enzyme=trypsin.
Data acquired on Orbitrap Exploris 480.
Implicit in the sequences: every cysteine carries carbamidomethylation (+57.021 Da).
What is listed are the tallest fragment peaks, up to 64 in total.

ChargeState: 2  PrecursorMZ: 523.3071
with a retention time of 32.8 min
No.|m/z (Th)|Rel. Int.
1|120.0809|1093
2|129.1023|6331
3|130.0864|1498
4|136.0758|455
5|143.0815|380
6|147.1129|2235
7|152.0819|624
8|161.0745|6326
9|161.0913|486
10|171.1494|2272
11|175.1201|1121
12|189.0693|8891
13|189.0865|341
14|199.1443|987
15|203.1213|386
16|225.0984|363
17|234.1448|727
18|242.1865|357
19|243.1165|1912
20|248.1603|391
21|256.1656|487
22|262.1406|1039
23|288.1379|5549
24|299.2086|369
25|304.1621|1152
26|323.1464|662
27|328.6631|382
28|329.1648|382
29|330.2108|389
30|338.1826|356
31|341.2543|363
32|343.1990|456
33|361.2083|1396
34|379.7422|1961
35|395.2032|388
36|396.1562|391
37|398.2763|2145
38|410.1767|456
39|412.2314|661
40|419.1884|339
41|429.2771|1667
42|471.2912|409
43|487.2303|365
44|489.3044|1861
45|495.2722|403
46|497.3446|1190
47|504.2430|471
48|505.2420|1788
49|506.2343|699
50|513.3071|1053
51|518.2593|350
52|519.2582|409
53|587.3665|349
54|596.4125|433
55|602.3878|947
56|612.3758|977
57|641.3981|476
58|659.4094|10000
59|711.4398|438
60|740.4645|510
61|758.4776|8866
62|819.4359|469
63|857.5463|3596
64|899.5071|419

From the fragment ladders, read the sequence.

The precursor m/z of 523.3071 at charge 2+ translates to a neutral mass of 1044.600 Da.

y ions in order from the C-terminus, measured from water plus a proton (19.018):
y1 147.1129: +128.0951 = K
y2 262.1406: +115.0277 = D
y3 361.2083: +99.0677 = V
y4 489.3044: +128.0961 = K
y5 602.3878: +113.0834 = L/I
y6 659.4094: +57.0216 = G
y7 758.4776: +99.0682 = V
y8 857.5463: +99.0687 = V
Final y -> MH+: 188.06 = perhaps G + M, or S + T (order unknown)

b ions: N-terminus first, starting mass one proton (1.007):
b2 189.0693: +188.0620 = perhaps G + M, or S + T (order unknown)
b3 288.1379: +99.0686 = V
b ion 899.5071: +611.3692 = an open gap
From the end of the b ladder to the whole peptide (MH+, less water): 128.09 = K

Combined: (188.0620 Da)VVGLKVDK. These steps give only the mass of each gap. Leu and Ile weigh the same, so both are written L.

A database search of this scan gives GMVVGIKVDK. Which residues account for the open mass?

- GM: calculated 188.062, observed 188.0620
Total: 1044.600 Da calculated, 1044.600 Da from the precursor.

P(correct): 0.99
Fragment ions:
129.1023	y1-H2O
130.0864	y1-NH3
147.1129	y1
161.0745	a2
171.1494	int(VV-CO)
189.0693	b2
199.1443	int(VV)
242.1865	int(IK)
256.1656	int(VVG)
262.1406	y2
288.1379	b3
299.2086	int(GIK)
330.2108	y6²⁺
341.2543	int(IKV)
343.1990	y3-H2O
361.2083	y3
379.7422	y7²⁺
398.2763	int(VGIK)
429.2771	y8²⁺
471.2912	y4-H2O
489.3044	y4
602.3878	y5
641.3981	y6-H2O
659.4094	y6
740.4645	y7-H2O
758.4776	y7
857.5463	y8
899.5071	b9